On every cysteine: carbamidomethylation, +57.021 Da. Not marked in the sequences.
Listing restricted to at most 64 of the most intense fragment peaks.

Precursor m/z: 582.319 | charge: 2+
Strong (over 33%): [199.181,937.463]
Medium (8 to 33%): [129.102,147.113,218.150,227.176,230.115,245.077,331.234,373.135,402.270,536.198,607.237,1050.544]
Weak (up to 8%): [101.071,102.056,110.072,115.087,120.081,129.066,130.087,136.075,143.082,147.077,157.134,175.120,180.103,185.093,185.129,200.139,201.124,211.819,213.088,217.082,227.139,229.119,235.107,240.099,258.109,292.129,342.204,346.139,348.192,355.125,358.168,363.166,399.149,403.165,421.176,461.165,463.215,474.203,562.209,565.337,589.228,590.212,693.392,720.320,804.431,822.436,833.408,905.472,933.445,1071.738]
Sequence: IIDEQYALAK (confidence 0.99)
PTMs: none
Share of listed intensity explained: 81%
Observed mass: 1162.623 Da
Peak labels:
147.113	y1
218.150	y2
331.234	y3
402.270	y4
565.337	y5
693.392	y6
822.436	y7
937.463	y8
1050.544	y9
227.176	b2
342.204	b3
833.408	b7
129.102	y1-H2O
130.087	y1-NH3
200.139	y2-H2O
201.124	y2-NH3
804.431	y7-H2O
199.181	a2
157.134	int AL-CO
185.129	int AL
217.082	int DE-CO
229.119	int ID
230.115	int EQ-CO
235.107	int YA
240.099	int EQ-H2O
245.077	int DE
258.109	int EQ
292.129	int QY
348.192	int YAL
355.125	int DEQ-H2O
363.166	int QYA
373.135	int DEQ
536.198	int DEQY
101.071	immonium Q
102.056	immonium E
136.075	immonium Y

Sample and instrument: Origin (species): Cupriavidus necator H16. The proteins underwent trypsin digestion. MS/MS acquired on Q Exactive HF. Note that fragments of known charge are reported as if singly charged.